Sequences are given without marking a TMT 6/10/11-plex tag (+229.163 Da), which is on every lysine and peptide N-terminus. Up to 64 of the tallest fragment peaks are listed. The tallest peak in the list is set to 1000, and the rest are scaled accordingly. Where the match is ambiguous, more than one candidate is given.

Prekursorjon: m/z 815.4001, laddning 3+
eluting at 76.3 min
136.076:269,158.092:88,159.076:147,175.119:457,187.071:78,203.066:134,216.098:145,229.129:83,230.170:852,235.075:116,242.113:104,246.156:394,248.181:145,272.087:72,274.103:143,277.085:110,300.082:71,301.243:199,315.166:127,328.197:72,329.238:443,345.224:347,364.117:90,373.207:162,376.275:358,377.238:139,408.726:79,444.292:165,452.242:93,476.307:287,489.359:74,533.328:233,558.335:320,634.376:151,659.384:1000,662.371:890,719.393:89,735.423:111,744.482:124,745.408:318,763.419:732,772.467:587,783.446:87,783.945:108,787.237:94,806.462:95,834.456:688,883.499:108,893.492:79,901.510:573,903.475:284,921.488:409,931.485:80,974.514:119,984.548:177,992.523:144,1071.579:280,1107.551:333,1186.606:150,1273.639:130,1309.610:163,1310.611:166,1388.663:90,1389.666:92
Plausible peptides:
* VFGETASADSDSM(ox)EITNVVAR (0.99)
Mods: oxidation on M13
Molecular formula: C99[13C]4H167N26[15N]O39S
Error: +1.8 ppm
Backbone bonds with an ion: 18 of 20
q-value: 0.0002
Taxon: Drosophila melanogaster
Neutral mass: 2443.178 Da
Order not shown by the fragments: S10-D11, S12-M13
Fragment ions: 158.092 = y1-NH3, 159.076 = int. AS, 175.119 = y1, 187.071 = int. GE, 203.066 = int. DS, 216.098 = int. TN, 229.129 = y2-NH3, 230.170 = whole tag, 235.075 = int. SM(ox), 246.156 = y2, 274.103 = int. SAD, 277.085 = int. M(ox)E, 301.243 = a1, 315.166 = int. TNV, 328.197 = y3-NH3, 329.238 = b1, 345.224 = y3, 364.117 = int. SM(ox)E, 444.292 = y4, 476.307 = b2, 533.328 = b3, 558.335 = y5, 634.376 = a4, 659.384 = y6, 662.371 = b4, 735.423 = a5, 745.408 = b5-H2O, 763.419 = b5, 772.467 = y7, 806.462 = a6, 834.456 = b6, 883.499 = y8-H2O, 893.492 = a7, 901.510 = y8, 903.475 = b7-H2O, 921.488 = b7, 974.514 = b8-H2O, 984.548 = y9-CH4SO, 992.523 = b8, 1071.579 = y10-CH4SO, 1107.551 = b9, 1186.606 = y11-CH4SO, 1273.639 = y12-CH4SO, 1309.610 = b11, 1310.611 = b11 M+1, 1388.663 = y13-CH4SO, 1389.666 = y13-CH4SO M+1

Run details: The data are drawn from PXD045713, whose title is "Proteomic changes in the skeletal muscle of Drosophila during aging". Species of origin: Drosophila melanogaster. Sample conditions: run type: fraction series; strain: w1118; material: thorax (skeletal muscle), male; mixed conditions: age 1 week and 8 weeks; fraction: 12. Protease used: trypsin. The fragmentation method was HCD, and the measurements were made on Orbitrap Fusion.